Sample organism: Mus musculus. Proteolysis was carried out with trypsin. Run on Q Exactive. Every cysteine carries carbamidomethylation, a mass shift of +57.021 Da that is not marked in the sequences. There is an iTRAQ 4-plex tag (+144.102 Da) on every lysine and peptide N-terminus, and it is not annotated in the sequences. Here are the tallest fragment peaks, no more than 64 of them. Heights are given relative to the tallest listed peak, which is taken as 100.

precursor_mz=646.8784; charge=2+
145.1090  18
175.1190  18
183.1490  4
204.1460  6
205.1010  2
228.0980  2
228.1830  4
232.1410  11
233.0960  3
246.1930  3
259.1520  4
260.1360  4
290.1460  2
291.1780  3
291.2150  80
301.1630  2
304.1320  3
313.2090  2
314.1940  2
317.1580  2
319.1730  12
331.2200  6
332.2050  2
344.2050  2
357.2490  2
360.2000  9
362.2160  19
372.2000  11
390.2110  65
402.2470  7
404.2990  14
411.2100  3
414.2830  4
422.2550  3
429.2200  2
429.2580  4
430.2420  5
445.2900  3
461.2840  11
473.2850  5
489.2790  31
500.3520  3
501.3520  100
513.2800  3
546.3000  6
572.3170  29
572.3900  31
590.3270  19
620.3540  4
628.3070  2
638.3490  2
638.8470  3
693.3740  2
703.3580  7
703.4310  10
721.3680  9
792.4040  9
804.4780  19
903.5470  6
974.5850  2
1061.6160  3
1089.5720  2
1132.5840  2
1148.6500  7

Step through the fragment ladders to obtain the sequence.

The 2+ precursor at m/z 646.8784 corresponds to a neutral mass of 1291.742 Da.

With water plus a proton (19.018) as the starting point, the y ladder from the C-terminus reads:
y1 291.2150: +272.1972 = K(+144.10)
y2 404.2990: +113.0840 = L/I
y3 501.3520: +97.0530 = P
y4 572.3900: +71.0380 = A
y5 703.4310: +131.0410 = M
y6 804.4780: +101.0470 = T
y7 903.5470: +99.0690 = V
y8 974.5850: +71.0380 = A
y9 1061.6160: +87.0310 = S
MH+ exceeds the last y ion by 231.13, corresponding to S with the terminal +144.10

b ions, from the N-terminus, starting at a proton (1.007):
b1 232.1410: +231.1337 = S with the terminal +144.10
b2 319.1730: +87.0320 = S
b3 390.2110: +71.0380 = A
b4 489.2790: +99.0680 = V
b5 590.3270: +101.0480 = T
b6 721.3680: +131.0410 = M
b7 792.4040: +71.0360 = A
Taking water and the last b ion from MH+ leaves 482.33 = a stretch that the mass alone does not identify

The peptide matched here is SSAVTMAPIK; its mass is calculated as 1291.741 Da. These steps cannot tell L from I.

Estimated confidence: confident, 99%
Interpreted peaks: 145.1090 tag ion, 204.1460 a1, 205.1010 TM-CO internal, 232.1410 b1, 233.0960 TM internal, 291.1780 a2, 291.2150 y1, 301.1630 b2-H2O, 304.1320 TMA internal, 319.1730 b2, 362.2160 a3, 372.2000 b3-H2O, 390.2110 b3, 404.2990 y2, 461.2840 a4, 489.2790 b4, 501.3520 y3, 572.3170 b5-H2O, 572.3900 y4, 590.3270 b5, 693.3740 a6, 703.3580 b6-H2O, 703.4310 y5, 721.3680 b6, 792.4040 b7, 804.4780 y6, 903.5470 y7, 974.5850 y8, 1061.6160 y9